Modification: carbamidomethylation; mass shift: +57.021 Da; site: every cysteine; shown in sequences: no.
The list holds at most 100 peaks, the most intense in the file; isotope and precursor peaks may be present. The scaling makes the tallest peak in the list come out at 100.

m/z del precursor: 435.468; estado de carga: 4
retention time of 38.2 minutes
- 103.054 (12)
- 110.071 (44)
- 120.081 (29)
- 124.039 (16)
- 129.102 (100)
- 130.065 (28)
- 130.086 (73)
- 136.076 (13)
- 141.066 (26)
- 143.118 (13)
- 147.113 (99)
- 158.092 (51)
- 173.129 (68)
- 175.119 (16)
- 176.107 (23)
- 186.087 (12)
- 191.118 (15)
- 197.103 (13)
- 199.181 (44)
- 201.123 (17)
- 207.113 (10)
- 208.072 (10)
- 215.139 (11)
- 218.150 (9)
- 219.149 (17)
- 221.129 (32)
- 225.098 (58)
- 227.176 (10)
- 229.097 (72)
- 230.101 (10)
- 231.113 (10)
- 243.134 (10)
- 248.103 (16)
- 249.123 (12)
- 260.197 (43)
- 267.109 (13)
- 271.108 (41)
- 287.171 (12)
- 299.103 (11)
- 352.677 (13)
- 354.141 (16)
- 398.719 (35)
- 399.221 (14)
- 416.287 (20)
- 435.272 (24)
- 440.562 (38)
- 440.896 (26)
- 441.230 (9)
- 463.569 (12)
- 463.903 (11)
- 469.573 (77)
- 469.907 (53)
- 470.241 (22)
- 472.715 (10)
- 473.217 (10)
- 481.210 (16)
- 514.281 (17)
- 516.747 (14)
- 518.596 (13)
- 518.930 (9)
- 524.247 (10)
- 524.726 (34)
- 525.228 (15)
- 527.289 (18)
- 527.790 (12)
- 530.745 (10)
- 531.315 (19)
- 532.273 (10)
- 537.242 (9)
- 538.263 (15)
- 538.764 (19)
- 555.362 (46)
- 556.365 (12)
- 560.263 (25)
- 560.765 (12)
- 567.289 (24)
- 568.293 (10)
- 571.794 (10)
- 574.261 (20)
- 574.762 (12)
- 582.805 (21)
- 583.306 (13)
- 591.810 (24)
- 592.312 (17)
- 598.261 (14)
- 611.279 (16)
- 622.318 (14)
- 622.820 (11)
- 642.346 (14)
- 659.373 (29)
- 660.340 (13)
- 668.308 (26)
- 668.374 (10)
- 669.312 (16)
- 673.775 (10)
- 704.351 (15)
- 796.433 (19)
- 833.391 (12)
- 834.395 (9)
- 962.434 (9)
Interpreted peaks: y1 147.113, y2 260.197, y4 416.287, y5 531.315, y6 659.373, y7 796.433, y7++ 398.719, y10++ 527.289, y11++ 591.810, y12++ 660.340, y12+++ 440.562, y13+++ 469.573, y14+++ 518.596, b2 186.087, y1-H2O 129.102, y1-NH3 130.086, y6-NH3 642.346, y11-H2O++ 582.805, a2 158.092, SHE internal 354.141, imm(H) 110.071, imm(F) 120.081, y7++ 13C 399.221, y12+++ 13C 440.896, y12+++ 13C2 441.230, y13+++ 13C 469.907, y13+++ 13C2 470.241, y14+++ 13C 518.930, y10++ 13C 527.790, y11-H2O++ 13C 583.306, y11++ 13C 592.312
Suggested sequence: NAFSHESGIHQDGVLK (confidence 99%)
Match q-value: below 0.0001
Observed mass: 1737.843 Da
Order not shown by the fragments: N1-A2, S7-I9, G13-V14

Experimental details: The study covers Sulfurospirillum multivorans and Sulfurospirillum cavolei NBRC 109482. The proteins underwent trypsin digestion. The spectra come from Orbitrap Fusion, and fragmentation was by HCD.